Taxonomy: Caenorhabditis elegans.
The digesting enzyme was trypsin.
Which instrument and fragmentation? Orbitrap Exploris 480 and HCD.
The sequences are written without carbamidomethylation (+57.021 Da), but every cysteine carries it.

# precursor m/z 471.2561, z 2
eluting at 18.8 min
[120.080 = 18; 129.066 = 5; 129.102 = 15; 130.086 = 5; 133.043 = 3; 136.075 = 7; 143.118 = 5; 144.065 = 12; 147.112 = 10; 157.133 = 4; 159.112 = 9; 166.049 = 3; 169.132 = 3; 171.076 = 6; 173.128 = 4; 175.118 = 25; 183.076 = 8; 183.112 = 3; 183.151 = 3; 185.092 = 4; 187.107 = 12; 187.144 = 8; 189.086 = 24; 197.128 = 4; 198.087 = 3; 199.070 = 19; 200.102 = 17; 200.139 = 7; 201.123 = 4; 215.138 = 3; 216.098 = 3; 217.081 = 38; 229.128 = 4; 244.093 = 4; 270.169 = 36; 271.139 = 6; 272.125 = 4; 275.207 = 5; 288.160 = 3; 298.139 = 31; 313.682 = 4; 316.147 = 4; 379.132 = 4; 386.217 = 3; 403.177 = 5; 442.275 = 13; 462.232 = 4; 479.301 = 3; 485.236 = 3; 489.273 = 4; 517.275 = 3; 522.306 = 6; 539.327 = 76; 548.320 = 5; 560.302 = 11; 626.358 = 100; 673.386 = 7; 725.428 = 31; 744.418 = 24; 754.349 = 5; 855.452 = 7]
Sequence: DTVSPPVAR
Confidence: 99%
Competing matches: nothing close
PTMs: none
Theoretical neutral mass: 940.4978 Da
Error: -0.2 ppm
Cleavages seen: 5 of 8
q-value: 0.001
Precursor neutral mass: 940.498 Da
What each peak is:
  159.11 int(VS-CO)
  169.13 int(PV-CO)
  173.13 int(TV-CO)
  175.12 y1
  183.11 int(TV-H2O)
  185.09 int(SP)
  187.11 int(VS)
  189.09 a2
  197.13 int(PV)
  199.07 b2-H2O
  201.12 int(TV)
  217.08 b2
  229.13 y2-NH3
  270.17 y5++
  298.14 b3-H2O
  313.68 y6++
  316.15 b3
  403.18 b4
  442.28 y4
  522.31 y5-NH3
  539.33 y5
  626.36 y6
  725.43 y7